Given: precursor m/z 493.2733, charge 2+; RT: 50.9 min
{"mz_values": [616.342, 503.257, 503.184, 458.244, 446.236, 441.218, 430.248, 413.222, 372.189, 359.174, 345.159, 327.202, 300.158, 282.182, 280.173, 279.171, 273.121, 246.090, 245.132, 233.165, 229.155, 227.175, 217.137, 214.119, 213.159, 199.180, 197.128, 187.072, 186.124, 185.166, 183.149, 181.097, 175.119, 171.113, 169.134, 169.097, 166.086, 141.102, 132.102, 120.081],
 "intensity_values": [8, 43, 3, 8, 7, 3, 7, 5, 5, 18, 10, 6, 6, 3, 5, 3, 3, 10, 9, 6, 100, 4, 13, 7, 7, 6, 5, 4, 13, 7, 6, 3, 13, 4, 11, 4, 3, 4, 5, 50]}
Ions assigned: 229.155 = y2, 359.174 = b3, 217.137 = a2, 345.159 = int MNV, 245.132 = b2, 458.244 = b4, 430.248 = a4, 300.158 = int IGE, 327.202 = int NVI, 132.102 = y1, 441.218 = b4-NH3
Peptide: IMNVIGEPI, firm
Formula: C44H76N10O13S
Calculated mass: 984.5314 Da
Error: +0.7 ppm
Intensity explained: 42%
Bond coverage: 5 of 8
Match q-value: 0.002
Protein: ATP synthase F(1) complex catalytic subunit beta, mitochondrial (Atp5f1b, P56480)
Location: 144-152
Organism: Mus musculus
Observed mass: 984.532 Da
Residues whose order the peaks leave open: I1-M2, I5-E7

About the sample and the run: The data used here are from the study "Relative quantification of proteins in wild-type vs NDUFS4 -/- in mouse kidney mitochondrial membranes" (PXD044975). Source organism: Mus musculus. Digestion: trypsin. The measurements used Q Exactive HF as the mass spectrometer and HCD for fragmentation.